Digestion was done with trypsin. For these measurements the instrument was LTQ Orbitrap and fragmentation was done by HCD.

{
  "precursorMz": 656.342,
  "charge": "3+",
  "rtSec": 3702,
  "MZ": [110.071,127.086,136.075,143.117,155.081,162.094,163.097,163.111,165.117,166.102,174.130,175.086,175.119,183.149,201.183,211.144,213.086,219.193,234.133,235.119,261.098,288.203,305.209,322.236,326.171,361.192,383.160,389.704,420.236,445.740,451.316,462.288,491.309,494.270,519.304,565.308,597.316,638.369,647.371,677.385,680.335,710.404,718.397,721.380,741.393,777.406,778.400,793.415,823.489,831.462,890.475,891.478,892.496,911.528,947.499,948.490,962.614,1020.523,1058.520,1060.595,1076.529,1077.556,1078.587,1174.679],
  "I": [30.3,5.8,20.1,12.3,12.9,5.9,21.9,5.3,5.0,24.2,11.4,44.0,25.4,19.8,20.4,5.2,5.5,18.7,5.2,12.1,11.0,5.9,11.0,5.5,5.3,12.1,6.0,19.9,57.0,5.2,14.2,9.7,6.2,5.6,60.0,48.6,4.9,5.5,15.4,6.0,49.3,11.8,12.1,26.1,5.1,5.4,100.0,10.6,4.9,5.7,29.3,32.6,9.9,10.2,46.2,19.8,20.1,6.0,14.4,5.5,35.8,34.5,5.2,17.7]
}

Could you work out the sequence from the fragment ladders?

The precursor's neutral mass is 1966.004 Da, given m/z 656.342 and charge 3+.

y-ion ladder, read starting at the C-terminus, from H2O plus a proton (19.018):
y1 175.119: +156.101 = R
y 494.270: +319.151 = possibly R + Y
y 565.308: +71.038 = A
y 680.335: +115.027 = D
y 793.415: +113.080 = L/I
y 890.475: +97.060 = P
y 947.499: +57.024 = G
y 1076.529: +129.030 = E
From the final y ion to the full peptide (MH+): 890.48 = a gap, left open

b ladder (N-terminus first), start = proton (1.007):
b1 420.236: +419.229 = D with the terminal +304.21
b2 519.304: +99.068 = V
b 721.380: +202.076 = possibly A + M, or C + V, or D + S, or T + T
b 778.400: +57.020 = G
b 891.478: +113.078 = L/I
b 1020.523: +129.045 = E
b 1077.556: +57.033 = G

Result: [+304.2054]-DV[202.076 Da]GLEGPLDA[319.151 Da]R, incomplete where a mass is shown. Read L as L or I.

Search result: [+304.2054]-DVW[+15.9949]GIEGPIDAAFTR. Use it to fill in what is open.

Gap 202.076 -> W[+15.9949] (202.074)
Gap 319.151 -> AFT (319.153)
The peptide's calculated mass is 1966.010 Da.

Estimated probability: 90%
Identified fragments: 175.119 is y1; 494.270 is y4; 565.308 is y5; 680.335 is y6; 793.415 is y7; 890.475 is y8; 445.740 is y8++; 947.499 is y9; 1076.529 is y10; 420.236 is b1; 519.304 is b2; 721.380 is b3; 778.400 is b4; 891.478 is b5; 1020.523 is b6; 1077.556 is b7; 1058.520 is y10-H2O; 491.309 is a2; 127.086 is internal-GP-CO; 155.081 is internal-GP; 183.149 is internal-PI-CO; 211.144 is internal-PI; 326.171 is internal-PID; 305.209 is whole tag